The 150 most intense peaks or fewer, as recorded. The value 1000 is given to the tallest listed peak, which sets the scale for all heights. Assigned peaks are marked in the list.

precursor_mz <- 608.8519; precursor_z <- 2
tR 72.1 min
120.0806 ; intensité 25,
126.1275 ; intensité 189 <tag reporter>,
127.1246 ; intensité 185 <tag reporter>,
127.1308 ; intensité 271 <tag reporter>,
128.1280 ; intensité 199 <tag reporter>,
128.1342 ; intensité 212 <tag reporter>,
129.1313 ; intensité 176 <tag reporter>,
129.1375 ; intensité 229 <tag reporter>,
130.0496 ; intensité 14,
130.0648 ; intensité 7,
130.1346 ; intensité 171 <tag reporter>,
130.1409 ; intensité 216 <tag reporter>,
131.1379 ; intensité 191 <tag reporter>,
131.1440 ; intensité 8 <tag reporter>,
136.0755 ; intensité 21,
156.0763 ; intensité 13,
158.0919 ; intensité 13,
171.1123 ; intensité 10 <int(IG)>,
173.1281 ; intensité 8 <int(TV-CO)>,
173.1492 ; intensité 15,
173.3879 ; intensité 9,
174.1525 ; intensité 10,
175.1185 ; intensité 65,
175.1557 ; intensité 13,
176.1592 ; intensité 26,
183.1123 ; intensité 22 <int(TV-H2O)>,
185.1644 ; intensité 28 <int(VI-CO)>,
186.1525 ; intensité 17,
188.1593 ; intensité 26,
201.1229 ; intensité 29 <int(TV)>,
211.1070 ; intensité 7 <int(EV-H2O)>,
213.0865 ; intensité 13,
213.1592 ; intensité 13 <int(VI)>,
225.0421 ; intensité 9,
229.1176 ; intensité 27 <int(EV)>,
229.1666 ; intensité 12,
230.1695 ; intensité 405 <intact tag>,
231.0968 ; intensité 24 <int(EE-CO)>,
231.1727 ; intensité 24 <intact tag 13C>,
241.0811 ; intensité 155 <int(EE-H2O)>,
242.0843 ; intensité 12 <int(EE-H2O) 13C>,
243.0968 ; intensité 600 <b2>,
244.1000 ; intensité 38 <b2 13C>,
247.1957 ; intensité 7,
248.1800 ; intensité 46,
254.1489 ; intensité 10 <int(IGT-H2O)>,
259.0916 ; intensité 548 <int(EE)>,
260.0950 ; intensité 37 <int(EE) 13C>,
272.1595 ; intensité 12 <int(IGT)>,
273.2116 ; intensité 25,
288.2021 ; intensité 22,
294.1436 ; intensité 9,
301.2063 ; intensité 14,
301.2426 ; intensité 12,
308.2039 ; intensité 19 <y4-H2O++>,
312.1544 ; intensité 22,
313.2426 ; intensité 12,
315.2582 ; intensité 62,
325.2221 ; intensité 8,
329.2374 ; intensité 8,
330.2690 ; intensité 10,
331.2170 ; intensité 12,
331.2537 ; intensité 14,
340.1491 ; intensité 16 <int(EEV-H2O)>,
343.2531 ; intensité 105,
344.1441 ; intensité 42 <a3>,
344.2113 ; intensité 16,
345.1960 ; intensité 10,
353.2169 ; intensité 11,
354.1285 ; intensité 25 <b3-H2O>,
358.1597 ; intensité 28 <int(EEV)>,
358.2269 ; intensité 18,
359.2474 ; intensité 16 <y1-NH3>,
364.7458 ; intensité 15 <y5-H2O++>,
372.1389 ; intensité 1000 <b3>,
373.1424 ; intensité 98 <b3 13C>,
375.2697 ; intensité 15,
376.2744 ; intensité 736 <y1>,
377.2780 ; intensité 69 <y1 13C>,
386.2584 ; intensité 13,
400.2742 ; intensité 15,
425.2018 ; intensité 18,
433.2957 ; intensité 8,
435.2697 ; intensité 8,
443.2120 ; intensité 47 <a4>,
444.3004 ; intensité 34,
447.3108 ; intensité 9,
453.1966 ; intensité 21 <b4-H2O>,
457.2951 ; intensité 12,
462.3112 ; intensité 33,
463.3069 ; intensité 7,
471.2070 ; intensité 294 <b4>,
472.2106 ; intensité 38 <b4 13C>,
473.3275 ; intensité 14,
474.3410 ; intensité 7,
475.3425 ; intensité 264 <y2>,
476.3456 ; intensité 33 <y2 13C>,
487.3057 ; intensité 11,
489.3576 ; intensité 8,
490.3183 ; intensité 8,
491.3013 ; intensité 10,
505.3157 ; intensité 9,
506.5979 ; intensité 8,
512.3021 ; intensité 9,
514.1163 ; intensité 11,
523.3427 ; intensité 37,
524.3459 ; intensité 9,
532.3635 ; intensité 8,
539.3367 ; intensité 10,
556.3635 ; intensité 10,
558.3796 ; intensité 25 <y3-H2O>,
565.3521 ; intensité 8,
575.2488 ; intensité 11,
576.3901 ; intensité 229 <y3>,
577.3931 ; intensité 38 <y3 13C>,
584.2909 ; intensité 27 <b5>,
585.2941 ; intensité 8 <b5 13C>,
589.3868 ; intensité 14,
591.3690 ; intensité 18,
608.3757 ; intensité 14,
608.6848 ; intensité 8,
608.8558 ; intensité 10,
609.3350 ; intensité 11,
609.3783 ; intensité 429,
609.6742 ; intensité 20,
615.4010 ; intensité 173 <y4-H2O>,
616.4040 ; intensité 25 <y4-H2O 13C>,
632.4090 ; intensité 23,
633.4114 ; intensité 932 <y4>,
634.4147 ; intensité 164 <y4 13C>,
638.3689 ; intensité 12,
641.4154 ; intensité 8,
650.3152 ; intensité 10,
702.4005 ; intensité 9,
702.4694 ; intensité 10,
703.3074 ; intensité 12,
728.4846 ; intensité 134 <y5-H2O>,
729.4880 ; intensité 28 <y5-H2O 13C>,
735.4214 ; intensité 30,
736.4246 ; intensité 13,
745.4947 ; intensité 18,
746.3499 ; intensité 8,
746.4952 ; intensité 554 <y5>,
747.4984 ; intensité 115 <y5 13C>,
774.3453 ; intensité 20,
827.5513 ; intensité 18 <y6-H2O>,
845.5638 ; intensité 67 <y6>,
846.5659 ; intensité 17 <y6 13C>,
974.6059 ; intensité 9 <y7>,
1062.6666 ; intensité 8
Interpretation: (+42.01)-AEEVIGTVK(+229.16) (confidence 0.99)
Mods: acetylation on the N-terminus and a TMT 6/10/11-plex tag on K9
Monoisotopic mass: 1215.6914 Da
Matched intensity: 84%
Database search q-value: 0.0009
Organism: Drosophila melanogaster
Precursor neutral mass: 1215.689 Da
Order not fixed by the main ion series: A1-E2

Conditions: The sample was obtained from Drosophila melanogaster. Peptides were generated by digestion with trypsin. Instrument = Orbitrap Fusion; fragmentation = HCD.